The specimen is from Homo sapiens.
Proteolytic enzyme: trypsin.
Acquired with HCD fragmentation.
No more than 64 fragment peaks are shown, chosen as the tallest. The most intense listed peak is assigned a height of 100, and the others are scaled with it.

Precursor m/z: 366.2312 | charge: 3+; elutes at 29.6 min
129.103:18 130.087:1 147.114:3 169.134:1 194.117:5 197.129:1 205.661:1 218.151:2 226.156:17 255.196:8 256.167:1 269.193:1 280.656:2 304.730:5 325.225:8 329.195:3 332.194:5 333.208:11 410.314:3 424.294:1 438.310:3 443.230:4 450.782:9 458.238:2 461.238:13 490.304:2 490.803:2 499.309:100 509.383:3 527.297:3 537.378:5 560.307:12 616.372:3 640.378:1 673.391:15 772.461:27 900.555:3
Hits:
* VPKVLVENAK	0.99
Protein: EF-hand domain-containing protein 1 (EFHC1, Q5JVL4); Protein positions: 297-306; Organism: Homo sapiens
Identified fragments:
| m/z | ion |
|---|---|
| 129.103 | y1-18 |
| 130.087 | y1-17 |
| 147.114 | y1 |
| 169.134 | a2 |
| 197.129 | b2 |
| 218.151 | y2 |
| 226.156 | internal PK |
| 269.193 | b5^2+ |
| 280.656 | y5^2+ |
| 325.225 | b3 |
| 332.194 | y3 |
| 333.208 | y9^3+ |
| 424.294 | b4 |
| 438.310 | internal PKVL |
| 443.230 | y4-18 |
| 450.782 | y8^2+ |
| 461.238 | y4 |
| 490.304 | y9-18^2+ |
| 490.803 | y9-18^2+ 13C |
| 499.309 | y9^2+ |
| 509.383 | a5 |
| 537.378 | b5 |
| 560.307 | y5 |
| 673.391 | y6 |
| 772.461 | y7 |
| 900.555 | y8 |